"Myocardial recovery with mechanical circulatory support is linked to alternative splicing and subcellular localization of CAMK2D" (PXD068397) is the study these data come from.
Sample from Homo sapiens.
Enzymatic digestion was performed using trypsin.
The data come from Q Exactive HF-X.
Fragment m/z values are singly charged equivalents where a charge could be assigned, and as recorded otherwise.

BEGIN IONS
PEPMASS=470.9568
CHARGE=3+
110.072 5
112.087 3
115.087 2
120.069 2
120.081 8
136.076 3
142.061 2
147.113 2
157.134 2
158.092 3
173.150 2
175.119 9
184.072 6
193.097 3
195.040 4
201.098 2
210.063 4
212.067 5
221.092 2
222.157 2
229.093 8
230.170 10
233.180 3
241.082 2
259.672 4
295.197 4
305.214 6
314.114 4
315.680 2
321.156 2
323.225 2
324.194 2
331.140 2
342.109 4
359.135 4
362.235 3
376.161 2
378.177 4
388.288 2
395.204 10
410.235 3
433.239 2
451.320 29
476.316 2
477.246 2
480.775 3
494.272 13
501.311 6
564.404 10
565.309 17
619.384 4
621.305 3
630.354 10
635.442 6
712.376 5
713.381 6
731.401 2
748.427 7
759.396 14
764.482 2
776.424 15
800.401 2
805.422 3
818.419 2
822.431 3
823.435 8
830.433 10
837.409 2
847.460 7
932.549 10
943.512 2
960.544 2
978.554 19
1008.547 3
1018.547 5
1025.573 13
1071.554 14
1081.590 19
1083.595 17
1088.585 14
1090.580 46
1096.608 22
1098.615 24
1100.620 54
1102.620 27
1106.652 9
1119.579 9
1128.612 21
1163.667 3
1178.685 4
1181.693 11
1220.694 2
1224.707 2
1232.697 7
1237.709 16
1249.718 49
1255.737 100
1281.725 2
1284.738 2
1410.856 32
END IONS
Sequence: [+304.2071]-GREEAIK[+304.2071] 90%
Molecular formula: C49[13C]14H109N13[15N]4O18
Theoretical neutral mass: 1409.8488 Da
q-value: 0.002
Protein: Myosin-11 (MYH11, P35749)
Measured neutral mass: 1409.849 Da
Stretches of unproven order: none
Fragment assignments:
451.320  y1
564.404  y2
635.442  y3
764.482  y4
362.235  b1
259.672  b2++
324.194  b3++
776.424  b4
847.460  b5
960.544  b6
480.775  b6++
501.311  b2-NH3
630.354  b3-NH3
315.680  b3-NH3++
759.396  b4-NH3
830.433  b5-NH3
943.512  b6-NH3
619.384  a3
748.427  a4
932.549  a6
1410.856  precursor
112.087  immonium R-NH3
305.214  tag ion